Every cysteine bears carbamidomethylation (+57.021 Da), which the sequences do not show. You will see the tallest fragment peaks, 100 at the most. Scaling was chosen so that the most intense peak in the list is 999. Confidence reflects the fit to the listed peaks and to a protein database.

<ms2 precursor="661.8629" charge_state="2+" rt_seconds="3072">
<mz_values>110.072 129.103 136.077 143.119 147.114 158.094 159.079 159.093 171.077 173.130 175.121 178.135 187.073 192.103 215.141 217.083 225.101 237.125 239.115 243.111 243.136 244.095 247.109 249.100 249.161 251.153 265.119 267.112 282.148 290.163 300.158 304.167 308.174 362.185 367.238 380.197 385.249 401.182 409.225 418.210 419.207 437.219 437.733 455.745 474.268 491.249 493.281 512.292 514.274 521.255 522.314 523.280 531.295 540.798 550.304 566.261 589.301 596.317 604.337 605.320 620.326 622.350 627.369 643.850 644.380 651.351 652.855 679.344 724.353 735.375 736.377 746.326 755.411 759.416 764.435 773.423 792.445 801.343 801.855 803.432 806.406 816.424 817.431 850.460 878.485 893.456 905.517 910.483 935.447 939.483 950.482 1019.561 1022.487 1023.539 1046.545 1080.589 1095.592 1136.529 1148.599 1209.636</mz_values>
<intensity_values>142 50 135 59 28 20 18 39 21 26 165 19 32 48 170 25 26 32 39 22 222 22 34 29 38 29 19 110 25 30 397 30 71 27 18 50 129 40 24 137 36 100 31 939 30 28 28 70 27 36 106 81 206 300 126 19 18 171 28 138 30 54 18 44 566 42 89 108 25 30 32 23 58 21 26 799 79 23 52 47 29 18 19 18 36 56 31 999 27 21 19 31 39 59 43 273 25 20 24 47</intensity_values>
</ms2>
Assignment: LEGIHELINER - high
Theoretical neutral mass: 1321.6990 Da
Mass error: +9.2 ppm
Share of listed intensity explained: 77%
Bond coverage: 10 of 10
Observed mass: 1321.711 Da
Order not fixed by the main ion series: none
Fragment ions: 910.48: y7; 455.75: y7 2+; 773.42: y6; 644.38: y5; 300.16: b3; 540.80: y9 2+; 1080.59: y9; 243.14: b2; 531.30: y4; 596.32: y10-H2O 2+; 215.14: a2; 175.12: y1; 110.07: Imm-H; 605.32: y10 2+; 418.21: y3; 550.30: b5; 267.11: internal-HE; 679.34: b6; 437.22: internal-EGIH; 652.86: parent-H2O 2+; 308.17: internal-GIH; 512.29: y8 2+; 755.41: y6-H2O; 893.46: y7-NH3; 380.20: internal-IHE; 1209.64: y10; 651.35: a6; 401.18: y3-NH3; 239.12: internal-HE-CO; 187.07: internal-EG; 1019.56: b9; 905.52: b8; 304.17: y2; 249.10: internal-HE-H2O; 251.15: internal-IH; 493.28: internal-IHEL; 362.19: internal-IHE-H2O; 282.15: b3-H2O; 1148.60: b10; 244.10: internal-NE; 158.09: y1-NH3; 159.08: internal-EG-CO

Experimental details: Peptides were generated by digestion with trypsin. The measurements used Orbitrap Fusion Lumos as the mass spectrometer and HCD for fragmentation.